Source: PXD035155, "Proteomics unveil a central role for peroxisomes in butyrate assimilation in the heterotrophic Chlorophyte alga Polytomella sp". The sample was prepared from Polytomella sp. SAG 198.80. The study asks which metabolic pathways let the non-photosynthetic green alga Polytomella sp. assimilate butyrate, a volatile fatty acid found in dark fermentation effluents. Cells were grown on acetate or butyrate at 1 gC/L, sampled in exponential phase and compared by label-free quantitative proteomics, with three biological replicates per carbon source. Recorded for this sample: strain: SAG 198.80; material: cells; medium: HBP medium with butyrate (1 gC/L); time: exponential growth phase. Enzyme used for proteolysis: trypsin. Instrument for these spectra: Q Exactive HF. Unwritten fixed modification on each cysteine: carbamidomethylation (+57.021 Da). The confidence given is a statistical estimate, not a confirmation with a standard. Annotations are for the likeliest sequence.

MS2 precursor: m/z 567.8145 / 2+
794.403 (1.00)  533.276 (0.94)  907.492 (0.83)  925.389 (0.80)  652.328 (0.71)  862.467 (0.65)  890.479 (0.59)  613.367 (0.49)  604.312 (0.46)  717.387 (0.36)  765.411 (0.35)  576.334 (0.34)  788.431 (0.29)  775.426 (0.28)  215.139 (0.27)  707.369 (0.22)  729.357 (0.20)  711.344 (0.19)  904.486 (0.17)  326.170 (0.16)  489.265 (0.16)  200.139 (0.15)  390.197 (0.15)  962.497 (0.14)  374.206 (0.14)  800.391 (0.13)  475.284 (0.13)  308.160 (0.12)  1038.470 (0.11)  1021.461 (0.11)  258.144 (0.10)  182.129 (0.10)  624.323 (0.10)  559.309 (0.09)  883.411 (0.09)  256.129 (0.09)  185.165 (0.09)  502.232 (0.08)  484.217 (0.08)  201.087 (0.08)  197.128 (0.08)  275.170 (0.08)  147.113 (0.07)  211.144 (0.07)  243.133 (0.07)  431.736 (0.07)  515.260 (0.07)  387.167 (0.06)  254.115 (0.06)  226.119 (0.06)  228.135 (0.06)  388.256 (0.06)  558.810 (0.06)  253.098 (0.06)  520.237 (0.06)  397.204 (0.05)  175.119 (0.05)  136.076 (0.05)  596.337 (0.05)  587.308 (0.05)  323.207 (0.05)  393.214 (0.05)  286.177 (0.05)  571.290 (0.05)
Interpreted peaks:
y1 +K	147.11
y2 +Q	275.17
y3 +L	388.26
y4 +S	475.28
y5 +T	576.33
y6 +M	707.37
y7 +S	794.40
y8 +L	907.49
b2 +QV	228.14
y2-NH3	258.14
y8-NH3	890.48
b3-H2O	323.21
b7-H2O	729.36
a2	200.14
precursor-H2O^2	558.81
precursor-NH3^2	559.31
Proposed peptide: QVLSMTSLQK
Match confidence: secure, 99%
Elemental formula: C48H87N13O16S | Calculated monoisotopic mass: 1133.6114 Da | Explained intensity: 31% | Cleavages seen: 8 of 9 | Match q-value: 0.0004 | Source protein: PCI domain-containing protein (PPAR00522_LOCUS13665, A0A7S0YIT4) | Residues: 394-403 | Observed mass: 1133.614 Da